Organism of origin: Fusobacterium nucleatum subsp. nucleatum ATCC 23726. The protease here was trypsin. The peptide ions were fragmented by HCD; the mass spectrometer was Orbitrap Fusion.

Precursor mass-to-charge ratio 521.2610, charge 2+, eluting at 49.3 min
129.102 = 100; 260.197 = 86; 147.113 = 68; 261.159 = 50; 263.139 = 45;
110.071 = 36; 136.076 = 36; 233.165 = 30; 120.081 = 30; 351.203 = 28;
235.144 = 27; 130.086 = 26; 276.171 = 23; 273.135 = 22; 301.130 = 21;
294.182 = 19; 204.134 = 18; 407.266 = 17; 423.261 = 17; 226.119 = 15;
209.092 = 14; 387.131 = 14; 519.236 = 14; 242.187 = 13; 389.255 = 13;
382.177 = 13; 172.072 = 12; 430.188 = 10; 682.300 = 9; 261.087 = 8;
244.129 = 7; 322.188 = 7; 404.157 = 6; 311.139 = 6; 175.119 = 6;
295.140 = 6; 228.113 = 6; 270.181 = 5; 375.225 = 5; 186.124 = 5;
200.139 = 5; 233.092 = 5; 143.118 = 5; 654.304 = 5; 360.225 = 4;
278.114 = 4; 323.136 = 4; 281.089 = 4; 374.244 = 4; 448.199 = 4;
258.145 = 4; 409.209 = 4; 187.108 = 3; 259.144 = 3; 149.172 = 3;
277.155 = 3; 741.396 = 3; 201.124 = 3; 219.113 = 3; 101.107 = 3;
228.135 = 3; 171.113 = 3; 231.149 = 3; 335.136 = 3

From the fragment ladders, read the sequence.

Precursor (2+) at m/z 521.2610: neutral mass 1040.507 Da.

In the y series, reading runs from the C-terminus and begins at water plus a proton (19.018):
y1 147.113: +128.095 = K
y2 261.159: +114.046 = N
y3 360.225: +99.066 = V
y? 741.396: +381.171 = a gap (residues unknown)
Gap from the last y ion to MH+: 300.12 = maybe H + Y, or N + W; order not shown

b ions in order from the N-terminus, measured from a proton (1.007):
b2 301.130: +300.123 = maybe H + Y, or N + W; order not shown
b3 448.199: +147.069 = F
b4 519.236: +71.037 = A
b5 682.300: +163.064 = Y
From the last b ion to the whole peptide (MH+ - H2O): 341.20 = a gap (residues unknown)

Sequence with mass gaps: [300.123 Da]FAYVNK.

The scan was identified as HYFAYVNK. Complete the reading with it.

300.123 = HY (calculated 300.122)
Whole peptide: calculated 1040.508 Da, measured 1040.507.

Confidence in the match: 99%
Fragment assignments: y1-H2O = 129.102, y1 = 147.113, y2 = 261.159, H immonium = 110.071, Y immonium = 136.076, F immonium = 120.081, y1-NH3 = 130.086, a2 = 273.135, b2 = 301.130, b4 = 519.236, internal-YFA = 382.177, b3-H2O = 430.188, b5 = 682.300, y2-NH3 = 244.129, a5 = 654.304, y3 = 360.225, b3 = 448.199, y6 = 741.396, K immonium = 101.107